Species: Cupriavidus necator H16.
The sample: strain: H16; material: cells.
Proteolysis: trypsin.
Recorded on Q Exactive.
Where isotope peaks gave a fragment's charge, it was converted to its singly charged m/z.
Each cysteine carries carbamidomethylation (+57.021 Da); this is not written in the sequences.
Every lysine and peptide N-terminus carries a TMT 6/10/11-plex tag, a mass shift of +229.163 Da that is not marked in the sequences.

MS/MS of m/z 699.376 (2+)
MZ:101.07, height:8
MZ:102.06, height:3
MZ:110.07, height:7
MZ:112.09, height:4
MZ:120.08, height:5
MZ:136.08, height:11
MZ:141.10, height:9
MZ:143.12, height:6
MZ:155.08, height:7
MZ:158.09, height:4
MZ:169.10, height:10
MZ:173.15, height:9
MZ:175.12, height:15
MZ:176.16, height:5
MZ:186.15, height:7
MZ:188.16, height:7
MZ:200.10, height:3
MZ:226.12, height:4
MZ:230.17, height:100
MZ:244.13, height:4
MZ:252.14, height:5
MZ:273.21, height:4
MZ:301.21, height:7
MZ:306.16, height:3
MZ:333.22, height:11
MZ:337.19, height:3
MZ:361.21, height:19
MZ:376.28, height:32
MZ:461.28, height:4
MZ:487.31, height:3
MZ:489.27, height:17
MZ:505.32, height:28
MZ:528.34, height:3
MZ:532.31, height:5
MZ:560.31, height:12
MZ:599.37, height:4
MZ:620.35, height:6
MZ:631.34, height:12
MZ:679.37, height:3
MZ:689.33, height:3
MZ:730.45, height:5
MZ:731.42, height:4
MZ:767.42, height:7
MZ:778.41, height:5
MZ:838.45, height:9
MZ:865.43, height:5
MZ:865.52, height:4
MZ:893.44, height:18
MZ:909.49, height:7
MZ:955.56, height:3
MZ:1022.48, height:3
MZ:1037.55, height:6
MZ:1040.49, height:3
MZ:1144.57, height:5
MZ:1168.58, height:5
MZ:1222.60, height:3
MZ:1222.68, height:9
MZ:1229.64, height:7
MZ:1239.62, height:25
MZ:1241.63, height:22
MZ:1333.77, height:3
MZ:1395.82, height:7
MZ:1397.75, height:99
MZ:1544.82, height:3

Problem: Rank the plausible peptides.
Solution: {"MQAAFDEK": 0.99}

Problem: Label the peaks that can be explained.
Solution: {"230.17": "tag ion", "1397.75": "p", "376.28": "y1", "505.32": "y2", "361.21": "b1", "893.44": "b6", "489.27": "b2", "631.34": "b4", "560.31": "b3", "333.22": "a1", "838.45": "y5", "101.07": "immonium Q", "767.42": "y4", "909.49": "y6", "1037.55": "y7", "620.35": "y3", "120.08": "immonium F", "532.31": "a3", "778.41": "b5", "461.28": "a2", "487.31": "y2-H2O", "1022.48": "b7", "102.06": "immonium E"}

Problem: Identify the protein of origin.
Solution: Ca2+ sensor (EF-Hand superfamily) (H16_A3531, Q0K5Y1), residues 108 to 115.

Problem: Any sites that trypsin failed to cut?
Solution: None were missed.